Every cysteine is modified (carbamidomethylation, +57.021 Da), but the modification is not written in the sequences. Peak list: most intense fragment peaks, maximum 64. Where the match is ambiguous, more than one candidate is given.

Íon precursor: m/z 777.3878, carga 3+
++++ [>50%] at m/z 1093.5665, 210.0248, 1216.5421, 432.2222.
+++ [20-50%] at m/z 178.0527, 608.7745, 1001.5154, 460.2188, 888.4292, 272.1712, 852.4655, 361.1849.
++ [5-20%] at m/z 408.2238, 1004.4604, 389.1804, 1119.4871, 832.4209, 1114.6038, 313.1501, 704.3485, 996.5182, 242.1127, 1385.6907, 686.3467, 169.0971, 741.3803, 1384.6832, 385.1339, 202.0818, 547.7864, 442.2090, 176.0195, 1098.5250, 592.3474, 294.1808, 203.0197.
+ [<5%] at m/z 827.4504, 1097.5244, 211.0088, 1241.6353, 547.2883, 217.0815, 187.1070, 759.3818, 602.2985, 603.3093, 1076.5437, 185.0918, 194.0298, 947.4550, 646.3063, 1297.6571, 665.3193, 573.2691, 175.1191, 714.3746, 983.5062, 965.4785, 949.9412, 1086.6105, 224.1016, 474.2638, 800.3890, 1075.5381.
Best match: SSLDKDLELLPDGDQTEIGER, probability 90%
Modified residues: none
Molecular formula: C97H160N26O40
Precursor error: +5.6 ppm
Share of listed intensity explained: 35%
Backbone bonds with an ion: 14 of 20
Precursor neutral mass: 2329.142 Da
Order taken from the database: S1-D6, G19-E20
Labelled peaks: 175.1191 = y1, 361.1849 = y3, 385.1339 = int(PDGD), 474.2638 = y4, 603.3093 = y5, 608.7745 = y11 2+, 646.3063 = b6, 665.3193 = y12 2+, 686.3467 = y6-H2O, 704.3485 = y6, 741.3803 = b7-H2O, 759.3818 = b7, 832.4209 = y7, 888.4292 = b8, 947.4550 = y8, 983.5062 = b9-H2O, 1001.5154 = b9, 1004.4604 = y9, 1086.6105 = a10, 1114.6038 = b10, 1119.4871 = y10, 1216.5421 = y11

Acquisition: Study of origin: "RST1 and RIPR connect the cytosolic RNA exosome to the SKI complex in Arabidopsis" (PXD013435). The sample originates from Arabidopsis thaliana. Sample conditions: strain: Col-0; material: flower buds. Enzyme used for proteolysis: trypsin. The instrument used was Q Exactive.